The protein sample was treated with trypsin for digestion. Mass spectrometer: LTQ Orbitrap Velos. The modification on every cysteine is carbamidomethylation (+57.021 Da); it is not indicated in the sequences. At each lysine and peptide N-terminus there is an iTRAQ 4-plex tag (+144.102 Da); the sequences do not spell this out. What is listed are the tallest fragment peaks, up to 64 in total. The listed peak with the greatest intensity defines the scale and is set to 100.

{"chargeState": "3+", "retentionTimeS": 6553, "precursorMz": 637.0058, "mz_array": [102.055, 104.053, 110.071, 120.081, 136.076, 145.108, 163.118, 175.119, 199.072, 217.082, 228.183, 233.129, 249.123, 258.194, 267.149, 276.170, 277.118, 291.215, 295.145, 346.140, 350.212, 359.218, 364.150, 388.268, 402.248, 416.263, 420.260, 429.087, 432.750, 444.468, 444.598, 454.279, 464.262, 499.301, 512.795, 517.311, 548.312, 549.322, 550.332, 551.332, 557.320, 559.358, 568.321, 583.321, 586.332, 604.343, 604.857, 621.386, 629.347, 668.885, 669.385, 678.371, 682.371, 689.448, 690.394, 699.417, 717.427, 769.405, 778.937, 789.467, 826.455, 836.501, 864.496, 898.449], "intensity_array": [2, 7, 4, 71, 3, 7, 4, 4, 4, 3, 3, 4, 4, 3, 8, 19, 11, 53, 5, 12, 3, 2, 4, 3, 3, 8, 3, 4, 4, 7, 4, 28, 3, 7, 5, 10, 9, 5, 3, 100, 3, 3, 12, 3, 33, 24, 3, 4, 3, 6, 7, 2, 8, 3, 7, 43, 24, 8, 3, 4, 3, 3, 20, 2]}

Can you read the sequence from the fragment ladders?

From precursor m/z 637.0058 and charge 3+, the neutral mass comes to 1907.996 Da.

y series | from C-terminus | start H2O + H+ (19.018):
y1 291.215: +272.197 = K(+144.10)
y2 454.279: +163.064 = Y
y3 551.332: +97.053 = P
y4 682.371: +131.039 = M
y5 769.405: +87.034 = S
y6 898.449: +129.044 = E
From the final y ion to the full peptide (MH+): 1010.55 = an unread stretch

b series, reading in from the N-terminus, initial value a proton (1.007):
b1 258.194: +257.187 = L/I with the terminal +144.10
b3 416.263: +158.069 = a gap, perhaps A + S, or G + T
b4 517.311: +101.048 = T
b5 604.343: +87.032 = S
b6 717.427: +113.084 = L/I
b7 864.496: +147.069 = F

The complement of y 898.449 lies 147.07 from b 864.496: F

Partial sequence: L[158.069 Da]TSLFFESMPYK. L = Leu or Ile.

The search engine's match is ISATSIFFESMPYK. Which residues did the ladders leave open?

SA accounts for the 158.069 gap (calc. 158.069).
Total: 1907.995 Da calculated, 1907.996 Da from the precursor.

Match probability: 99%
Assignments: 291.215: y1+; 454.279: y2+; 551.332: y3+; 276.170: y3++; 682.371: y4+; 769.405: y5+; 898.449: y6+; 258.194: b1+; 416.263: b3+; 517.311: b4+; 604.343: b5+; 717.427: b6+; 864.496: b7+; 499.301: b4-H2O+; 586.332: b5-H2O+; 699.417: b6-H2O+; 388.268: a3+; 836.501: a7+; 199.072: int ES-H2O; 217.082: int ES; 249.123: int FE-CO; 267.149: int FF-CO; 277.118: int FE; 295.145: int FF; 346.140: int FES-H2O; 364.150: int FES; 102.055: imm E; 104.053: imm M; 120.081: imm F; 136.076: imm Y; 145.108: cleaved tag